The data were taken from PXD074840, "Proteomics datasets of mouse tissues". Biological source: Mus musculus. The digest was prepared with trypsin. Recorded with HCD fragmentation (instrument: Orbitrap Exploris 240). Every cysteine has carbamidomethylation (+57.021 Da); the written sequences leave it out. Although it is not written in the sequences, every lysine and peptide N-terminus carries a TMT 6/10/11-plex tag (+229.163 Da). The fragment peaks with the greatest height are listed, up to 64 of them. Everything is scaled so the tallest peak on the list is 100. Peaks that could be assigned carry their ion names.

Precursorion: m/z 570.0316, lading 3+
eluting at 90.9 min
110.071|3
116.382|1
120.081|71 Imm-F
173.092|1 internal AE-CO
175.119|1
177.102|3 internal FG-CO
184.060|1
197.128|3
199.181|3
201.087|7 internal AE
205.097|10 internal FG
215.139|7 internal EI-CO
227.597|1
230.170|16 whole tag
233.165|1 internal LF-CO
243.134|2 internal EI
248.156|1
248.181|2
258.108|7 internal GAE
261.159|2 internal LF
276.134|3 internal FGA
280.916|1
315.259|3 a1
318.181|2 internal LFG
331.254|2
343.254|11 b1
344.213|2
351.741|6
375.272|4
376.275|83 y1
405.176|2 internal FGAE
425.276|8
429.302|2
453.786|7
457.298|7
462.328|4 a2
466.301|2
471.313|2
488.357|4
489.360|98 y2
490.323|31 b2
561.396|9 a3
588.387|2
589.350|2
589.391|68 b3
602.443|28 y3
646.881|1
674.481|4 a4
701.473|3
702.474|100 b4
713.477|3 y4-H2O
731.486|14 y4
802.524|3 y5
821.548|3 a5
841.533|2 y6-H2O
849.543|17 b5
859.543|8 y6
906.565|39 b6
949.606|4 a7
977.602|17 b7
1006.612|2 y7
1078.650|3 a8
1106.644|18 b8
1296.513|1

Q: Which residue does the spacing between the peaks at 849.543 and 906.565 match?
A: Gap: 57.022 | Match: glycine (G) | Residue mass: 57.021

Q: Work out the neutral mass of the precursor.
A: It comes to 1707.073 Da, via (m/z − 1.00728) × 3.

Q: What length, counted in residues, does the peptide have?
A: It has 11 residues.

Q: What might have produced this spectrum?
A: LFVLFGAEILK, 99%

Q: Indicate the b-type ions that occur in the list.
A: b1, b2, b3, b4, b5, b6, b7 and b8.

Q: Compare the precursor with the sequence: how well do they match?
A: The calculated value is m/z 570.0320, and the resulting error is -0.6 ppm.

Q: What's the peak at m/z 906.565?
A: m/z 906.565 is identified as b6, representing the first 6 residues (LFVLFG), charge 1+.